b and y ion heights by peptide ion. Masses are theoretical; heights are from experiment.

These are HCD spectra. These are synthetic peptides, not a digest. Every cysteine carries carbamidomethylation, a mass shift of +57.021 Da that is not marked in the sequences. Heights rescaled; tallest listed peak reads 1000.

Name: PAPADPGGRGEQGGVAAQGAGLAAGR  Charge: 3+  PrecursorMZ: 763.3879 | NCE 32
918.975(1000) <y21^2+>
672.379(267) <y8>
169.097(255) <b2>
1060.533(216) <y24^2+>
800.437(124) <y9>
871.474(123) <y10>
942.512(108) <y11>
544.320(104) <y6>
452.214(80) <b5>
976.488(71) <y22^2+>
374.215(61) <y4>
615.357(60) <y7>
1012.007(58) <y23^2+>
1096.052(33) <y25^2+>
303.178(30) <y3>
870.448(29) <y20^2+>
175.119(25) <y1>
266.150(21) <b3>
337.187(20) <b4>
487.299(17) <y5>
232.140(17) <y2>
400.722(16) <y9^2+>
837.403(15) <b19^2+>
709.345(14) <b16^2+>
624.292(10) <b14^2+>
410.209(10) <b9^2+>
1155.623(10) <y14>
841.938(10) <y19^2+>
673.826(10) <b15^2+>
1283.682(9) <y15>
744.863(9) <b17^2+>
1098.601(7) <y13>
1041.580(6) <y12>
1469.745(6) <y17>
436.241(5) <y10^2+>
808.892(5) <b18^2+>
901.432(5) <b21^2+>
567.270(4) <b12^2+>
1417.682(4) <b16>

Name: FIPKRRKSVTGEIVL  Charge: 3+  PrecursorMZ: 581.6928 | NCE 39
700.412(1000) <b12^2+>
132.102(147) <y1>
756.954(125) <b13^2+>
231.170(61) <y2>
635.891(56) <b11^2+>
806.488(27) <b14^2+>
261.160(22) <b2>
741.959(11) <y13^2+>
463.806(8) <b7^2+>
798.501(6) <y14^2+>
798.510(6) <b6>

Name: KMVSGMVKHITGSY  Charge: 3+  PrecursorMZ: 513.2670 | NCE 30
182.081(1000) <y1>
678.860(482) <b13^2+>
269.113(329) <y2>
705.349(240) <y13^2+>
639.829(195) <y12^2+>
635.344(188) <b12^2+>
556.309(182) <b10^2+>
606.833(118) <b11^2+>
590.295(118) <y11^2+>
634.305(109) <b6>
427.182(85) <y4>
499.767(78) <b9^2+>
805.420(75) <y7>
503.265(71) <b5>
359.211(64) <b3>
733.374(63) <b7>
326.135(59) <y3>
260.143(55) <b2>
998.527(49) <b9>
677.325(43) <y6>
452.748(30) <y8^2+>
1179.583(30) <y11>
540.266(28) <y5>
904.489(27) <y8>
446.243(27) <b4>
546.779(19) <y10^2+>
403.214(17) <y7^2+>
861.469(15) <b8>
1092.551(13) <y10>
431.238(13) <b8^2+>